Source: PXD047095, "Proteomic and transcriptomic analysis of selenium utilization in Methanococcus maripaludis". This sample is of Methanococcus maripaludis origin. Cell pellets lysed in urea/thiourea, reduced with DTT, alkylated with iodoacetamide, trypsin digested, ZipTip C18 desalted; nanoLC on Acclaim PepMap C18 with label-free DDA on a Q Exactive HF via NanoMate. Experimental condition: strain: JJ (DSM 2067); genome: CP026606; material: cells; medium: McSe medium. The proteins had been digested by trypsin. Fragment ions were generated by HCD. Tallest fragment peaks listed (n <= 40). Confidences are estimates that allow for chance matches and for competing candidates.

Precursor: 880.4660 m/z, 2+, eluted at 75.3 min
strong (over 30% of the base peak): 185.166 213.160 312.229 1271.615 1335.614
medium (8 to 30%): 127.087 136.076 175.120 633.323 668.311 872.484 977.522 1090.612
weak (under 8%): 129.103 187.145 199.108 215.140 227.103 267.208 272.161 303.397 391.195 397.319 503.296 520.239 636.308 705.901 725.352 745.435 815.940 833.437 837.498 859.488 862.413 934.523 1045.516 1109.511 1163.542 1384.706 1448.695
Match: IVVIPEEM[Oxidation]SILESER, 0.50; or LVVIPEEM[Oxidation]SILESER, 0.50
The I/L forms fit the peaks equally well.
Neutral mass: 1758.917 Da
Marked peaks (best match):
mz,ion
175.120,y1
391.195,y3
520.239,y4
633.323,y5
833.437,y7
1109.511,y9
1335.614,y11
668.311,y11^2+
1448.695,y12
213.160,b2
312.229,b3
1045.516,y9-CH4SO
1271.615,y11-CH4SO
636.308,y11-CH4SO^2+
1384.706,y12-CH4SO
185.166,a2
199.108,internal PE-CO
227.103,internal PE